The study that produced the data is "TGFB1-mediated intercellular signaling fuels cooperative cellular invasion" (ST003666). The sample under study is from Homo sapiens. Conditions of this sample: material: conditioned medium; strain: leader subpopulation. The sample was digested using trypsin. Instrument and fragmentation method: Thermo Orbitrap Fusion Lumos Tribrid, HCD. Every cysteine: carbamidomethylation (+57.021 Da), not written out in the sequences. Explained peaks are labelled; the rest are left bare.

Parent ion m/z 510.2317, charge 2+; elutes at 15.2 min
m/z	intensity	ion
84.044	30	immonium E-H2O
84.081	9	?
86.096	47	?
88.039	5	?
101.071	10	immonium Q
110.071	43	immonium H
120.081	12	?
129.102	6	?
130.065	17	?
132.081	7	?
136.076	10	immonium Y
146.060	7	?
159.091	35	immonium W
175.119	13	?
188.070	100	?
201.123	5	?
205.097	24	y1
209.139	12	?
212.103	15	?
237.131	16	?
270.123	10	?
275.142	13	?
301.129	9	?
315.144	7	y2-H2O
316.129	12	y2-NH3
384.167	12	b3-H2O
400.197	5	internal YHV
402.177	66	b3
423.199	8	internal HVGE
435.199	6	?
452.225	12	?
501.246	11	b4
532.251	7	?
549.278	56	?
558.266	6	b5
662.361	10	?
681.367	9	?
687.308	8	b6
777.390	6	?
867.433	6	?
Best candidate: TYHVGEQW
Probability: 0.99
Elemental formula: C47H62N12O14 | Monoisotopic mass: 1018.4508 Da | Backbone bonds with an ion: 5 of 7 | Protein match: Fibronectin (FN1, P02751) | Precursor neutral mass: 1018.449 Da | Specificity: one end was not made by the enzyme